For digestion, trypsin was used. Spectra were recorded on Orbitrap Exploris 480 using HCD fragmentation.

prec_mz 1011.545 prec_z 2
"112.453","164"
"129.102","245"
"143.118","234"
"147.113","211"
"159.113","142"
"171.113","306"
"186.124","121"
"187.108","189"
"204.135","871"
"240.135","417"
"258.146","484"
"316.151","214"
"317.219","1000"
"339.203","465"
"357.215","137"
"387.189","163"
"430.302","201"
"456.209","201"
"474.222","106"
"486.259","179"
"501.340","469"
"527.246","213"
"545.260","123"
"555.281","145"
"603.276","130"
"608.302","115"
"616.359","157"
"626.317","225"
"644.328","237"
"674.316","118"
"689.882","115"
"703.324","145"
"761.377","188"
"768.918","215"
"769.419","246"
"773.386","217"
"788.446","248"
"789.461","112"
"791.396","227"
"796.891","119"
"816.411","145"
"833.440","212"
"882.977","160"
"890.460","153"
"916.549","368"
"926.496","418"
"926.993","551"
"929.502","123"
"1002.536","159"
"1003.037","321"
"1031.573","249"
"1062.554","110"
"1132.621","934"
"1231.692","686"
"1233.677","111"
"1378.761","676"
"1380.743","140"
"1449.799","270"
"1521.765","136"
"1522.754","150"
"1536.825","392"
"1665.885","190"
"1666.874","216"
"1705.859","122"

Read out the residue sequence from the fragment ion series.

In neutral form, the 2+ precursor at m/z 1011.545 has a mass of 2021.075 Da.

Start at 19.018 (water plus a proton) and follow the y series from the C-terminus:
y1 147.113: +128.095 = K
y2 204.135: +57.022 = G
y3 317.219: +113.084 = L/I
y4 430.302: +113.083 = L/I
y5 501.340: +71.038 = A
y6 616.359: +115.019 = D
y8 788.446: +172.087 = perhaps A + T (order unknown)
y9 916.549: +128.103 = K
y10 1031.573: +115.024 = D
y11 1132.621: +101.048 = T
y12 1231.692: +99.071 = V
y13 1378.761: +147.069 = F
y14 1449.799: +71.038 = A
y15 1536.825: +87.026 = S
y16 1665.885: +129.060 = E
Mass difference, last y ion to MH+: 356.20 = an unresolved gap

b series, reading in from the N-terminus, initial value a proton (1.007):
b2 171.113: +170.106 = perhaps A + V, or G + L/I (order unknown)
b3 258.146: +87.033 = S
b4 357.215: +99.069 = V
b5 486.259: +129.044 = E
b7 644.328: +158.069 = perhaps A + S, or G + T (order unknown)
b8 791.396: +147.068 = F
b9 890.460: +99.064 = V
b 1705.859: +815.399 = an unresolved gap
Last b ion to whole peptide (MH+, less water): 298.21 = an unresolved gap

Combined: {170.106}SVESAFVTDK{172.087}DALLGK. These steps give only the mass of each gap. Read L as L or I.

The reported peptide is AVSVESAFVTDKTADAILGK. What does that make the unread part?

- AV: calculated 170.106, observed 170.106
- TA: calculated 172.085, observed 172.087
The peptide's calculated mass is 2021.068 Da.

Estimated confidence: 99%
Fragment ions:
129.10 → y1-18
143.12 → a2
147.11 → y1
171.11 → b2
186.12 → y2-18
187.11 → y2-17
204.14 → y2
240.14 → b3-18
258.15 → b3
316.15 → SVE internal
317.22 → y3
339.20 → b4-18
357.22 → b4
387.19 → VESA internal
430.30 → y4
486.26 → b5
501.34 → y5
555.28 → b6-18
616.36 → y6
626.32 → b7-18
644.33 → b7
689.88 → y13^2+
761.38 → b15^2+
768.92 → y15^2+
769.42 → y15^2+ M+1
773.39 → b8-18
788.45 → y8
791.40 → b8
796.89 → b16^2+
833.44 → y16^2+
882.98 → y17^2+
890.46 → b9
916.55 → y9
926.50 → y18^2+
926.99 → y18^2+ M+1
1002.54 → prec-18^2+
1003.04 → prec-17^2+
1031.57 → y10
1132.62 → y11
1231.69 → y12
1378.76 → y13
1449.80 → y14
1521.77 → b15
1536.83 → y15
1665.89 → y16
1705.86 → b17